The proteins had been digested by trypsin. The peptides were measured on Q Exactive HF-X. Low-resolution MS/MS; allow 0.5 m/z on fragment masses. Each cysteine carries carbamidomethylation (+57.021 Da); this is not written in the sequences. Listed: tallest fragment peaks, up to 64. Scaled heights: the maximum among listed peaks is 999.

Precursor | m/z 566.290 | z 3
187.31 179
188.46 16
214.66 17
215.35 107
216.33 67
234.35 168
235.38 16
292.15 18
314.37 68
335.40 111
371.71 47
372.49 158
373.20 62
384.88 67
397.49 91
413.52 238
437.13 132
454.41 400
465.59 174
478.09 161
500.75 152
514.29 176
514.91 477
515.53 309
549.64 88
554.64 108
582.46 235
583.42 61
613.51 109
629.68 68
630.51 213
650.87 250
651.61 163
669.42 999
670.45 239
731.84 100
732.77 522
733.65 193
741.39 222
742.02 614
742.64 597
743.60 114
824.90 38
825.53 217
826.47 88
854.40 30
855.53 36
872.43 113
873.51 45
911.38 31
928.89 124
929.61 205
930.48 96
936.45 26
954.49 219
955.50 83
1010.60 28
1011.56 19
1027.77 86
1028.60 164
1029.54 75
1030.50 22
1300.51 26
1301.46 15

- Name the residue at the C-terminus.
  K, that is, lysine.

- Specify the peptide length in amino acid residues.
  16 residues in total.

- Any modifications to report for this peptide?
  Negative.

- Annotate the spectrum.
    669.42 y6
  742.02 y14++
  732.77 b14++
  514.91 b10++
  454.41 y4
  650.87 b13++
  670.45 y6 isotope
  413.52 y8++
  582.46 y5
  954.49 y9
  825.53 y8
  630.51 b6
  929.61 b9
  187.31 a2
  465.59 b9++
  234.35 y2
  1028.60 b10
  478.09 y9++
  372.49 b7++
  437.13 b8++
  872.43 b8
  335.40 y6++
  613.51 b6-NH3 or b12-H2O++
  215.35 b2
  930.48 b9 isotope
  397.49 y3
  826.47 y8 isotope
  549.64 b11-H2O++
  955.50 y9 isotope
  1029.54 b10 isotope
  314.37 b3
  384.88 y7++
  583.42 y5 isotope
  873.51 b8 isotope
  855.53 b8-NH3
  1010.60 b10-H2O

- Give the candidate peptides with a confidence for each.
  TLVANMIEGVSQGYSK
P(correct): 99%

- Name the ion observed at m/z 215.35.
  m/z 215.35, ion b2, the first 2 residues (TL), charge 1+.

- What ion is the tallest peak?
  The peak at m/z 669.42 comes from y6, that is, the last 6 residues (SQGYSK), charge 1+.